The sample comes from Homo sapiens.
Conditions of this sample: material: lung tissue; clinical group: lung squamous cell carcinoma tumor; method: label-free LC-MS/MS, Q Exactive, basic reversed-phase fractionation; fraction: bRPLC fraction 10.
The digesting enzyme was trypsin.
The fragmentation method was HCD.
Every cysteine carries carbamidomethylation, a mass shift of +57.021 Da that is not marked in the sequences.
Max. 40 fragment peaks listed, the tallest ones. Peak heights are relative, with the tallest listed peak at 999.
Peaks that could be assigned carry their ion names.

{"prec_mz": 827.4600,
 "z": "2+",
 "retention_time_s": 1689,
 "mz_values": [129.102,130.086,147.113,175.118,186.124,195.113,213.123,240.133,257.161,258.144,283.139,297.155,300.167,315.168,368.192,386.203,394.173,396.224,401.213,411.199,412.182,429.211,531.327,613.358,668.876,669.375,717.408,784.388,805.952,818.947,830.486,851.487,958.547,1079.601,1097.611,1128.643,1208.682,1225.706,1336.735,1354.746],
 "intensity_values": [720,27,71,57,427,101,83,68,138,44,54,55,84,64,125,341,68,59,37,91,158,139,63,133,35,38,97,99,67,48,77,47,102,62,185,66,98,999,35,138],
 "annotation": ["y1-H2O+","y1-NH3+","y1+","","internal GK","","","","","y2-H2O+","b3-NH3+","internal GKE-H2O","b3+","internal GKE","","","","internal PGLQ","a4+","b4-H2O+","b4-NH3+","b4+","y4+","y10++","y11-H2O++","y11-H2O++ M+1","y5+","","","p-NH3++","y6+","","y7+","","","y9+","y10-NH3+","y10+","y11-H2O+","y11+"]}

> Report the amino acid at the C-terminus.
That is lysine (K).

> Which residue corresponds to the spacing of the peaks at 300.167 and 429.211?
The gap amounts to 129.044; the matching residue is glutamate (E) at residue mass 129.043.

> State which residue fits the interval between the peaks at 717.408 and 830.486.
The gap amounts to 113.078; the matching residue is leucine or isoleucine (L/I) at residue mass 113.084.

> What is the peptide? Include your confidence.
(+43.01)-AGKEPGLQIWRVEK, 99%

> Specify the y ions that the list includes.
y1, y4, y5, y6, y7, y9, y10 and y11.

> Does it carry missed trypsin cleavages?
The enzyme failed to cut after K3 and R11, giving a count of 2.

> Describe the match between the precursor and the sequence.
By calculation the m/z is 827.4572, which means an error of +3.4 ppm.